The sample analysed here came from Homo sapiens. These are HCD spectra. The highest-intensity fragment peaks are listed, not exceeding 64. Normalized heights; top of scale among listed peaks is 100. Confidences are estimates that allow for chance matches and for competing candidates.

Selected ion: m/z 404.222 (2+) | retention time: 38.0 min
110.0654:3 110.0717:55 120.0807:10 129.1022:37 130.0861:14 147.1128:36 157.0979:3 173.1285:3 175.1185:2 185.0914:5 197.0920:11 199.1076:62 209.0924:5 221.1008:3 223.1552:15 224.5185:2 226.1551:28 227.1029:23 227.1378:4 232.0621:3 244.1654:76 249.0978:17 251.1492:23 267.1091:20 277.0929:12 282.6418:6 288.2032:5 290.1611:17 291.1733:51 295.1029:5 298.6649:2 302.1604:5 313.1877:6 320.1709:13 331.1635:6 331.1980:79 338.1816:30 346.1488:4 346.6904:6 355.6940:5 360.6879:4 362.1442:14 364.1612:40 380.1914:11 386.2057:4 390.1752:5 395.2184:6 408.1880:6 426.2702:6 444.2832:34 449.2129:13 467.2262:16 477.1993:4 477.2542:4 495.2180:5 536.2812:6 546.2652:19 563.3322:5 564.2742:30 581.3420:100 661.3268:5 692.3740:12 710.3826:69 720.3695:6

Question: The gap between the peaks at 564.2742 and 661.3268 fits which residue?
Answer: The peaks are 97.0526 apart, matching proline (P) with residue mass 97.0528.

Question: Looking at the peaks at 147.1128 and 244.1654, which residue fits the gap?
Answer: Gap of 97.0526 observed, consistent with residue mass 97.0528 for proline (P).

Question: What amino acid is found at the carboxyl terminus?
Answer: K (lysine).

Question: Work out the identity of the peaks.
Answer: 147.11 (y1 +K) | 244.17 (y2 +P) | 331.20 (y3 +S) | 444.28 (y4 +I) | 581.34 (y5 +H) | 291.17 (y5(2+)) | 710.38 (y6 +E) | 355.69 (y6(2+)) | 227.10 (b2 +PE) | 364.16 (b3 +H) | 564.27 (b5 +IS) | 282.64 (b5(2+)) | 661.33 (b6 +P) | 331.16 (b6(2+)) | 129.10 (y1-18) | 130.09 (y1-17) | 226.16 (y2-18) | 227.14 (y2-17) | 313.19 (y3-18) | 426.27 (y4-18) | 563.33 (y5-18) | 692.37 (y6-18) | 346.69 (y6-18(2+)) | 209.09 (b2-18) | 346.15 (b3-18) | 546.27 (b5-18) | 199.11 (a2) | 536.28 (a5) | 395.22 (parent-18(2+)) | 157.10 (int SP-28) | 185.09 (int SP) | 223.16 (int HI-28) | 249.10 (int EH-18) | 251.15 (int HI) | 267.11 (int EH) | 320.17 (int HIS-18) | 338.18 (int HIS) | 380.19 (int EHI) | 467.23 (int EHIS) | 110.07 (imm(H))

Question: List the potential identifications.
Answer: PEHISPK
Est. probability: 99%

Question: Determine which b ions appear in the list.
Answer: b2, b3, b5 and b6.

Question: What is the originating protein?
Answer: Tribbles homolog 1 (TRIB1, Q96RU8), residues 304 to 310.